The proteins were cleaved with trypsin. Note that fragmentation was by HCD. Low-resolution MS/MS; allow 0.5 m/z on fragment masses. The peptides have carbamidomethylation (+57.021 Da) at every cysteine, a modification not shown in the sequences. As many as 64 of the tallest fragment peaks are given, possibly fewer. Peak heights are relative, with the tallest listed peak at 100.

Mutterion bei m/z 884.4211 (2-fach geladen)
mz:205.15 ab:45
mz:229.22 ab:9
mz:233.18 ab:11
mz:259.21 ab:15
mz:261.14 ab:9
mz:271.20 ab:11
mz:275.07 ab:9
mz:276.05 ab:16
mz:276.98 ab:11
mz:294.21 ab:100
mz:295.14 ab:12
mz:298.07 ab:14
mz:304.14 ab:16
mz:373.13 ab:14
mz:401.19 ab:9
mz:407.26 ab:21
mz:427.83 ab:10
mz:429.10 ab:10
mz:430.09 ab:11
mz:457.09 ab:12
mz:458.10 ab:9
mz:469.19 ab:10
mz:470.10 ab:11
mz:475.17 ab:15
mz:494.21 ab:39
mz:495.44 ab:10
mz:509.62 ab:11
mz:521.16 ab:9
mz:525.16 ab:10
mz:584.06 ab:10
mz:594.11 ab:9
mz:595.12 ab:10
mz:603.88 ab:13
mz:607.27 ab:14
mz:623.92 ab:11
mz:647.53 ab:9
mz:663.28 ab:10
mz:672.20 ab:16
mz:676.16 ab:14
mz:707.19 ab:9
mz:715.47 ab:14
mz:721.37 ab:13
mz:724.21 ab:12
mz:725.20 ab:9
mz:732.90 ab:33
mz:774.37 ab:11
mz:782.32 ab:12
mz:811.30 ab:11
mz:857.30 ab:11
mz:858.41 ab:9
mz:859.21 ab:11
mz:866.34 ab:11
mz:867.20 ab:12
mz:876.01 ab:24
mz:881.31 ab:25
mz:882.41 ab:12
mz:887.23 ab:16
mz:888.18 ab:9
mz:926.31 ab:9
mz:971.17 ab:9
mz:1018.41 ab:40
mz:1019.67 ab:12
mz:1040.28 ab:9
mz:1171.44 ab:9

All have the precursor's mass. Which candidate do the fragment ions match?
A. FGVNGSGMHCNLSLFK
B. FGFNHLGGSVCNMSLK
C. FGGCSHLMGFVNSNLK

The answer is A, FGVNGSGMHCNLSLFK. Count the b and y ions that match: 18 for A, 4 for B and 4 for C.

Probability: 0.99
Peak assignments:
m/z 205.15: b2
m/z 276.05: a3 or y2-H2O
m/z 294.21: y2
m/z 304.14: b3
m/z 401.19: b4-NH3
m/z 407.26: y3
m/z 457.09: b5-H2O
m/z 475.17: b5
m/z 494.21: y4
m/z 603.88: y10^2
m/z 607.27: y5
m/z 647.53: y11^2
m/z 721.37: y6
m/z 732.90: y13^2
m/z 782.32: y14^2
m/z 881.31: y7
m/z 882.41: y7 M+1
m/z 887.23: b9
m/z 888.18: b9 M+1
m/z 1018.41: y8